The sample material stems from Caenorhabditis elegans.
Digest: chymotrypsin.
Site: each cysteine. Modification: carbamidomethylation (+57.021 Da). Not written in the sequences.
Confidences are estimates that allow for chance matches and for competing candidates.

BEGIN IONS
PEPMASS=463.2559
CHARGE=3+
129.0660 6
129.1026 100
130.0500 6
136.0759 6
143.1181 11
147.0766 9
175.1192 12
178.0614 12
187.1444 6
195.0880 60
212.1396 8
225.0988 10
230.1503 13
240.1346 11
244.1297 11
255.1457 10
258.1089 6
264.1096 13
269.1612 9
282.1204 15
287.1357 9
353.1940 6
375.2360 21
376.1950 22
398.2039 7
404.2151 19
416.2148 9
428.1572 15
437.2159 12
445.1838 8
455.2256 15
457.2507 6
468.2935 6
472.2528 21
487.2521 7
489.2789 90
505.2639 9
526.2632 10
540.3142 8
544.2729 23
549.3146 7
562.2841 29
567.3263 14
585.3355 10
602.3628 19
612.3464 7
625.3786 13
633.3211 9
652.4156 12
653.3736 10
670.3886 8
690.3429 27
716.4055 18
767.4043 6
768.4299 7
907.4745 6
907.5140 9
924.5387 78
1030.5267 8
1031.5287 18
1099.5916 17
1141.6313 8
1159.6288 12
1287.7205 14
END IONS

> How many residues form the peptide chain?
The peptide is 13 residues long.

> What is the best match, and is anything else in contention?
QNKTIIGAGTKEQ
Chance of being right: 99%
Lower-ranked matches: none

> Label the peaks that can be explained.
147.0766 y1 | 404.2151 y3 | 505.2639 y4 | 562.2841 y5 | 633.3211 y6 | 690.3429 y7 | 472.2528 b4 | 585.3355 b5 | 129.0660 y1-18 | 130.0500 y1-17 | 258.1089 y2-18 | 487.2521 y4-18 | 244.1297 y4-18(2+) | 544.2729 y5-18 | 225.0988 b2-18 | 353.1940 b3-18 | 455.2256 b4-17 | 567.3263 b5-18 | 612.3464 b12-18(2+) | 457.2507 prec-18(3+) | 287.1357 GAGT internal | 416.2148 GTKE internal

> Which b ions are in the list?
b4 and b5.

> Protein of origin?
Probable U3 small nucleolar RNA-associated protein 11 (C16C10.2, Q09462), residues 180 to 192.

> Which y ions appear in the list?
y1, y3, y4, y5, y6 and y7.

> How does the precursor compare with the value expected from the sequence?
theoretical_mz=463.2562; error=-0.6 ppm.